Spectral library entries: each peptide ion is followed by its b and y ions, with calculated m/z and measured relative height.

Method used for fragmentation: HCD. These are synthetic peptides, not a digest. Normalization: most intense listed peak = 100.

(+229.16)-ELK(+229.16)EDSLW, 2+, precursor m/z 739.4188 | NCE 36
205.097 / 3 "y1"
318.181 / 1 "y2"
359.213 / 12 "b1"
472.297 / 7 "b2"
479.802 / 7 "b4++"
537.316 / 100 "b5++"
580.832 / 39 "b6++"
637.374 / 19 "b7++"
829.555 / 1 "b3"
1006.541 / 5 "y6"
1073.624 / 4 "b5"
1119.625 / 8 "y7"
1160.656 / 3 "b6"

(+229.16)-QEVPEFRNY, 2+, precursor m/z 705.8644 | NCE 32
182.081 / 3 "y1"
296.124 / 6 "y2"
358.229 / 30 "b1"
452.225 / 4 "y3"
487.271 / 80 "b2"
558.306 / 29 "b7++"
586.340 / 100 "b3"
599.294 / 83 "y4"
615.327 / 14 "b8++"
728.336 / 3 "y5"
812.435 / 81 "b5"
825.389 / 54 "y6"
924.457 / 31 "y7"
959.504 / 13 "b6"
1053.500 / 28 "y8"

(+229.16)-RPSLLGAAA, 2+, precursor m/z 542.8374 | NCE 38
161.092 / 36 "y2"
232.129 / 3 "y3"
289.151 / 2 "y4"
342.224 / 9 "b4++"
386.271 / 11 "b1"
398.766 / 15 "b5++"
402.235 / 1 "y5"
427.276 / 63 "b6++"
462.795 / 100 "b7++"
498.314 / 50 "b8++"
570.356 / 2 "b3"
683.440 / 6 "b4"
699.404 / 2 "y8"
796.524 / 6 "b5"
853.546 / 16 "b6"
924.583 / 14 "b7"
995.620 / 1 "b8"